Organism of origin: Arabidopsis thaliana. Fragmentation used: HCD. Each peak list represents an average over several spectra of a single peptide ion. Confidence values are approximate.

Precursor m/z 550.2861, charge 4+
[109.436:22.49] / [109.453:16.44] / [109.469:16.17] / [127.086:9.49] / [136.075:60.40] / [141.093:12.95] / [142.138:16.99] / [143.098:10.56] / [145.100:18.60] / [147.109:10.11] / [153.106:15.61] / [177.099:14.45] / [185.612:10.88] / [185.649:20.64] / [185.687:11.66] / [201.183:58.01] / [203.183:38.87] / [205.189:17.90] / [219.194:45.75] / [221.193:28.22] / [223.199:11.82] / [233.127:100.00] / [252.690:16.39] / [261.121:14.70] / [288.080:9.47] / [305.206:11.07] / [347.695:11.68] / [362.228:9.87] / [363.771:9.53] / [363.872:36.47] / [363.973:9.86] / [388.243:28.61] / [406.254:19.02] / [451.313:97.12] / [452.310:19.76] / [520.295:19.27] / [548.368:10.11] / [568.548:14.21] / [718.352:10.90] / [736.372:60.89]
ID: [iTRAQ8plex]-TNTDFLPYN[Deamidated]GDGFK[iTRAQ8plex]
Confidence in the match: very likely, 90%
Modifications: an iTRAQ 8-plex tag on the N-terminus, deamidation on N9 and an iTRAQ 8-plex tag on K14
Monoisotopic mass: 2197.1153 Da
Backbone bonds with an ion: 4 of 13
Protein match: Oxygen-evolving enhancer protein 2-1, chloroplastic (PSBP1, Q42029)
Location: 91-104
Taxon: Arabidopsis thaliana
Labelled peaks:
[109.436:22.49] ? / [109.453:16.44] ? / [109.469:16.17] ? / [127.086:9.49] ? / [136.075:60.40] immonium Y / [141.093:12.95] ? / [142.138:16.99] ? / [143.098:10.56] ? / [145.100:18.60] ? / [147.109:10.11] ? / [153.106:15.61] ? / [177.099:14.45] ? / [185.612:10.88] ? / [185.649:20.64] ? / [185.687:11.66] ? / [201.183:58.01] ? / [203.183:38.87] ? / [205.189:17.90] ? / [219.194:45.75] ? / [221.193:28.22] ? / [223.199:11.82] ? / [233.127:100.00] ? / [252.690:16.39] ? / [261.121:14.70] ? / [288.080:9.47] int. N[Deamidated]GD / [305.206:11.07] ? / [347.695:11.68] ? / [362.228:9.87] ? / [363.771:9.53] ? / [363.872:36.47] ? / [363.973:9.86] ? / [388.243:28.61] ? / [406.254:19.02] b1 / [451.313:97.12] y1 / [452.310:19.76] y1 isotope / [520.295:19.27] b2 / [548.368:10.11] ? / [568.548:14.21] ? / [718.352:10.90] b4-H2O / [736.372:60.89] b4